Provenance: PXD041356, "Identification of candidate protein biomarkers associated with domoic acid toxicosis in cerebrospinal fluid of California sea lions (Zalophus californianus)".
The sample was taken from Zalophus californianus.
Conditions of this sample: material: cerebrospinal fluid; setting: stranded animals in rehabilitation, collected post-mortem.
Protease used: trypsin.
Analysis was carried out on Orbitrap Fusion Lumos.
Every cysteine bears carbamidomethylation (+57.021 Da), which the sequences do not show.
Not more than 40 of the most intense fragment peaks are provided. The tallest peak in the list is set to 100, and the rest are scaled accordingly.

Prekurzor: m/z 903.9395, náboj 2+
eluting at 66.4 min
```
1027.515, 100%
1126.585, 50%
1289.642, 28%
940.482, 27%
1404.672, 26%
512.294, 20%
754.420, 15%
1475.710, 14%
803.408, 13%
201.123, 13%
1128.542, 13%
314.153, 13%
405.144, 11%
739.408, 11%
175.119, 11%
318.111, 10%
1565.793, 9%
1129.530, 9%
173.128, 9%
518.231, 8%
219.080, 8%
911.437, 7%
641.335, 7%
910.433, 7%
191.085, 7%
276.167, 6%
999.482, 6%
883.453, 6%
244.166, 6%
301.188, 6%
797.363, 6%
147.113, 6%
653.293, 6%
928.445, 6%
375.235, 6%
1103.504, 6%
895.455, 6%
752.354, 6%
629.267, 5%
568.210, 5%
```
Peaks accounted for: y1 at 175.12, y2 at 276.17, y3 at 375.24, y4 at 512.29, y5 at 641.34, y6 at 754.42, y7 at 883.45, y8 at 940.48, y9 at 1027.52, y10 at 1126.59, y11 at 1289.64, y12 at 1404.67, y13 at 1475.71, b2 at 201.12, b5 at 518.23, b3-H2O at 314.15, a2 at 173.13, internal SM-CO at 191.09, internal SM at 219.08, internal MAD at 318.11, internal SMAD at 405.14
Plausible peptides: {"ISMADYVSGELEHVTR": "high, 99%"}
Formula: C77H123N21O27S | Monoisotopic mass: 1805.8618 Da | Share of listed intensity explained: 74% | Backbone bonds with an ion: 14 of 15 | Source protein: ATP-dependent 6-phosphofructokinase (PFKL, A0A6J2CE48) | Location: 774-789 | Organism: Zalophus californianus | Precursor neutral mass: 1805.864 Da | Order taken from the database: I1-S2